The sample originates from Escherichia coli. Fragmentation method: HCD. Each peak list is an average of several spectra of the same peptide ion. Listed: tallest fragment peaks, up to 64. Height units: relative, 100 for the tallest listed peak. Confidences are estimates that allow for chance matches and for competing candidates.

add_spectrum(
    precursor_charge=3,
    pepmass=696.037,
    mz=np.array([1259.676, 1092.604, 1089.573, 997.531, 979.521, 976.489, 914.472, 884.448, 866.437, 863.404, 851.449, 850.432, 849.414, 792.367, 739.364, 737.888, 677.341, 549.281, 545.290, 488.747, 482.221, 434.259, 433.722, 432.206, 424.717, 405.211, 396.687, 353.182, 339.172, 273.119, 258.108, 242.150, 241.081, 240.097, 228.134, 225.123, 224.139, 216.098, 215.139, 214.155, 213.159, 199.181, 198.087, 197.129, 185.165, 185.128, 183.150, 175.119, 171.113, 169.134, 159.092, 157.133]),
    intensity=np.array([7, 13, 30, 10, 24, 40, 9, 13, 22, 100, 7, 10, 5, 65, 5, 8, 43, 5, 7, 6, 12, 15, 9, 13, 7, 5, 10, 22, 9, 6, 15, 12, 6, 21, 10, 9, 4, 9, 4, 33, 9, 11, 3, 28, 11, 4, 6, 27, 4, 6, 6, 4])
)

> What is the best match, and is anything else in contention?
QIQEINTGILIAN(+0.98)GADMKR (confident, 99%)

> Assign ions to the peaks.
157.133 = int IA-CO, 171.113 = int GI, 175.119 = y1, 185.128 = int IA, 198.087 = int NT-H2O, 214.155 = a2, 216.098 = int NT, 224.139 = b2-H2O, 225.123 = b2-NH3, 228.134 = int IN, 240.097 = int QE-H2O, 242.150 = b2, 258.108 = int QE, 273.119 = int NTG, 339.172 = y6++, 353.182 = b3-NH3, 396.687 = y7++, 432.206 = y8++, 434.259 = y3, 482.221 = b4-NH3, 488.747 = y9++, 545.290 = y10++, 549.281 = y4, 677.341 = y6, 737.888 = y14++, 792.367 = y7, 850.432 = y16-NH3++, 863.404 = y8, 866.437 = b8-H2O, 884.448 = b8, 914.472 = y17-NH3++, 976.489 = y9, 979.521 = y18++, 997.531 = b9, 1089.573 = y10, 1092.604 = b10-H2O, 1259.676 = y12

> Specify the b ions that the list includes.
b2, b8 and b9.

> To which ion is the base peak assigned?
The peak at m/z 863.404 belongs to y8, i.e. the last 8 residues (ANGADMKR), charge 1+.

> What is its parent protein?
Bifunctional protein GlmU (glmU, P0ACC7), residues 164 to 182.

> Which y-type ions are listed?
y1, y3, y4, y6, y7, y8, y9, y10, y12, y14 and y18.